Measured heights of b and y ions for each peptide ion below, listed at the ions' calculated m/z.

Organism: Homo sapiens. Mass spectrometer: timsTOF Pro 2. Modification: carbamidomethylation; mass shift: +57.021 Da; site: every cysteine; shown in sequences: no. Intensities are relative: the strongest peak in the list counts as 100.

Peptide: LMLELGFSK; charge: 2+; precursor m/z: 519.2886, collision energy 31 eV
234.145	46	y(2)
381.213	43	y(3)
438.235	20	y(4)
487.258	21	b(4)
551.319	59	y(5)
680.361	87	y(6)
793.445	100	y(7)
891.464	25	b(8)
924.486	99	y(8)

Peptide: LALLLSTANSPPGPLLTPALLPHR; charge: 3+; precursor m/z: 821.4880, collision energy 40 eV
298.213	48	b(3)
402.248	79	y(7)++
409.231	75	y(3)
411.297	44	b(4)
522.315	65	y(4)
524.381	62	b(5)
611.413	47	b(6)
614.382	27	y(11)++
635.399	44	y(5)
691.419	43	y(13)++
712.460	51	b(7)
739.946	100	y(14)++
783.462	69	y(15)++
783.497	56	b(8)
803.489	87	y(7)
876.002	76	y(17)++
904.536	21	y(8)
926.526	79	y(18)++
970.042	71	y(19)++
984.572	33	b(10)
1017.620	89	y(9)
1026.584	47	y(20)++
1083.126	74	y(21)++
1139.668	85	y(22)++
1227.757	41	y(11)
1235.699	44	b(13)
1381.831	44	y(13)
1478.884	24	y(14)

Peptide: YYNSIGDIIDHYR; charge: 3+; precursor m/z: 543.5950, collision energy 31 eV
327.134	55	b(2)
338.182	30	y(2)
408.722	51	y(6)++
441.177	40	b(3)
466.235	50	y(7)++
475.241	93	y(3)
494.746	82	y(8)++
528.209	28	b(4)
551.288	24	y(9)++
590.268	48	y(4)
594.804	48	y(10)++
651.826	39	y(11)++
698.314	40	b(6)
703.352	100	y(5)
733.357	58	y(12)++
816.436	50	y(6)
926.425	14	b(8)
931.463	35	y(7)
988.485	87	y(8)
1101.569	40	y(9)
1188.601	45	y(10)

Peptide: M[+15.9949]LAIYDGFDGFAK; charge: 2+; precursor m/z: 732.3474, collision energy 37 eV
261.127	38	b(2)
332.164	100	b(3)
422.240	31	y(4)
445.248	55	b(4)
537.267	52	y(5)
608.311	33	b(5)
684.335	30	y(6)
723.338	43	b(6)
741.357	71	y(7)
856.384	47	y(8)
1019.447	84	y(9)
1042.455	21	b(9)
1132.531	56	y(10)
1203.568	36	y(11)
1316.652	36	y(12)